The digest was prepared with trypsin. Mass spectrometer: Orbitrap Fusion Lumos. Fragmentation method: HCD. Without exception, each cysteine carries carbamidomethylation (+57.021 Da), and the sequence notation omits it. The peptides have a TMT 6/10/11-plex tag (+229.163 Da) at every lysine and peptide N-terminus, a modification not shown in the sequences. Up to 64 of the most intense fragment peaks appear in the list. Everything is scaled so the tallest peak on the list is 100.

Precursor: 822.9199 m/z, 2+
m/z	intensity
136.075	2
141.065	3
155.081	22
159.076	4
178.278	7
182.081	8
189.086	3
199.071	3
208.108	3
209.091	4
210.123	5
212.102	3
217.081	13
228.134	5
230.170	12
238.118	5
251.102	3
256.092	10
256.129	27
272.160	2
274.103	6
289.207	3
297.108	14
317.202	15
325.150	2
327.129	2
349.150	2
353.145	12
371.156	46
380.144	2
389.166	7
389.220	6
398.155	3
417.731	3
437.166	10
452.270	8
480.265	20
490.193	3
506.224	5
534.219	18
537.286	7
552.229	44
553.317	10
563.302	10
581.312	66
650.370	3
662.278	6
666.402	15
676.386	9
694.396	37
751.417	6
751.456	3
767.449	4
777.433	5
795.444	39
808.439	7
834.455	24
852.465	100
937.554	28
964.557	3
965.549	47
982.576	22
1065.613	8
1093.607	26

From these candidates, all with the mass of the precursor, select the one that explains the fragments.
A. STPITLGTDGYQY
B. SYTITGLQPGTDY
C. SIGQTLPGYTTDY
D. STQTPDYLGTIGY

Selected: B, SYTITGLQPGTDY.

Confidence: 99%
Peaks accounted for:
m/z 182.081: y1
m/z 297.108: y2
m/z 398.155: y3
m/z 552.229: y5
m/z 317.202: b1
m/z 480.265: b2
m/z 581.312: b3
m/z 694.396: b4
m/z 795.444: b5
m/z 852.465: b6
m/z 965.549: b7
m/z 1093.607: b8
m/z 380.144: y3-H2O
m/z 437.166: y4-H2O
m/z 534.219: y5-H2O
m/z 662.278: y6-H2O
m/z 563.302: b3-H2O
m/z 676.386: b4-H2O
m/z 777.433: b5-H2O
m/z 834.455: b6-H2O
m/z 289.207: a1
m/z 452.270: a2
m/z 553.317: a3
m/z 666.402: a4
m/z 767.449: a5
m/z 937.554: a7
m/z 1065.613: a8
m/z 141.065: int. TG-H2O
m/z 155.081: int. PG
m/z 159.076: int. TG
m/z 189.086: int. TD-CO
m/z 199.071: int. TD-H2O
m/z 217.081: int. TD
m/z 238.118: int. PGT-H2O
m/z 256.092: int. GTD-H2O
m/z 256.129: int. PGT
m/z 272.160: int. ITG
m/z 274.103: int. GTD
m/z 371.156: int. PGTD
m/z 136.075: imm. Y
m/z 230.170: whole tag